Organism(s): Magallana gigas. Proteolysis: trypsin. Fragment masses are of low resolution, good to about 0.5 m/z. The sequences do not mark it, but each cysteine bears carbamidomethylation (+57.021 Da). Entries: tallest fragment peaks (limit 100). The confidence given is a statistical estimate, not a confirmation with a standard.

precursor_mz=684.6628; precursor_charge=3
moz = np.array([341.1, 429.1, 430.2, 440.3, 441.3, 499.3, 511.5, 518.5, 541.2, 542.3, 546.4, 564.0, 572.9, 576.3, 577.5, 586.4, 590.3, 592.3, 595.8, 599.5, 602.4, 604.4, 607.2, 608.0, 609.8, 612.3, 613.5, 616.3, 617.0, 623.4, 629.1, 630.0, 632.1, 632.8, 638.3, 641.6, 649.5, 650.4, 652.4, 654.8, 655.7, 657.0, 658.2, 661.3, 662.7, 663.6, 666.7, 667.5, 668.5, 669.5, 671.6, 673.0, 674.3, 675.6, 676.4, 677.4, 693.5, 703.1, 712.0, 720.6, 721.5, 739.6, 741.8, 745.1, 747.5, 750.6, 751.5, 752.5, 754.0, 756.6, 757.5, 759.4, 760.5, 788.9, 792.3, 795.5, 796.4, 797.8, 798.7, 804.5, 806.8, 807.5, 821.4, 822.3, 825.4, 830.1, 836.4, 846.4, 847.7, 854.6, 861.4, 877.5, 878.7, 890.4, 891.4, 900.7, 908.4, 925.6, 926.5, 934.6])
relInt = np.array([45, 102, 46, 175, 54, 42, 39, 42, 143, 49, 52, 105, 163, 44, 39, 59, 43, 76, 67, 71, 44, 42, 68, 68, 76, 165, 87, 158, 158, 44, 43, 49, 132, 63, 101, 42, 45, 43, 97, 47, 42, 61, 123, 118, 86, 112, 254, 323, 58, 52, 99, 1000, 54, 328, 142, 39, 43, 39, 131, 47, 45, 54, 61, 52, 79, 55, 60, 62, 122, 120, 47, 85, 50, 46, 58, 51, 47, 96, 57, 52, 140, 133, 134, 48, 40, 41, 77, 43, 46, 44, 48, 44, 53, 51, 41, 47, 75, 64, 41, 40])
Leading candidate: QTQSTFQSPNSSFATPAPR (prob. 0.99)
Chemical formula: C88H134N26O31; Precursor neutral mass: 2050.967 Da
Identified fragments:
ion	m/z
y4	440.3
y6	612.3
y11^2	572.9
y12^2	616.3
y5	541.2
b15^2	806.8
b7	821.4
b13-18^2	712.0
y14^2	754.0
b14^2	756.6
b12-18^2	638.3
b15-18^2	797.8
y6 isotope	613.5
y7	759.4
b8	908.4
y4 isotope	441.3
y7 isotope	760.5
y5 isotope	542.3
b7 isotope	822.3